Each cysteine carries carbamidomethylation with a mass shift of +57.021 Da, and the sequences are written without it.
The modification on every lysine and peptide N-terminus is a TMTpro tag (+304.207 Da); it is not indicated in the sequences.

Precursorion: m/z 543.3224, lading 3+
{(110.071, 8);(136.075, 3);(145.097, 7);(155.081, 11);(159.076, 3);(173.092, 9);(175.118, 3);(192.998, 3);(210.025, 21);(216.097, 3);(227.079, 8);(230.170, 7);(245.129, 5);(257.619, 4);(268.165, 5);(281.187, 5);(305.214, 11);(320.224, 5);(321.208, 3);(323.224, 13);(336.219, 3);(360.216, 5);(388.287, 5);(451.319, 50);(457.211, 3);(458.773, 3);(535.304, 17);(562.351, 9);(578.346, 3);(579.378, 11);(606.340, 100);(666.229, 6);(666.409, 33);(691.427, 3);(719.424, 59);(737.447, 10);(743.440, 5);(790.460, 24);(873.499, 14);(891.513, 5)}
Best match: TEALATASQK
Match probability: 99%
Mods: only the fixed ones
Calculated monoisotopic mass: 1626.9438 Da
Mass error: +1.0 ppm
Explained intensity: 76%
Bond coverage: 8 of 9
Neutral mass: 1626.945 Da
Order not fixed by the main ion series: T1-E2
Fragment ions: 145.097 is int. AT-CO, 155.081 is int. AT-H2O, 159.076 is int. AS, 173.092 is int. AT, 216.097 is int. SQ, 305.214 is intact tag, 451.319 is y1, 535.304 is b2, 562.351 is y2-NH3, 578.346 is a3, 579.378 is y2, 606.340 is b3, 666.409 is y3, 691.427 is a4, 719.424 is b4, 737.447 is y4, 790.460 is b5, 873.499 is b6-H2O, 891.513 is b6

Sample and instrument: Enzymatic digestion was performed using trypsin. Instrument | Orbitrap Exploris 480. Charge deconvolution was applied to those fragments whose charge was readable.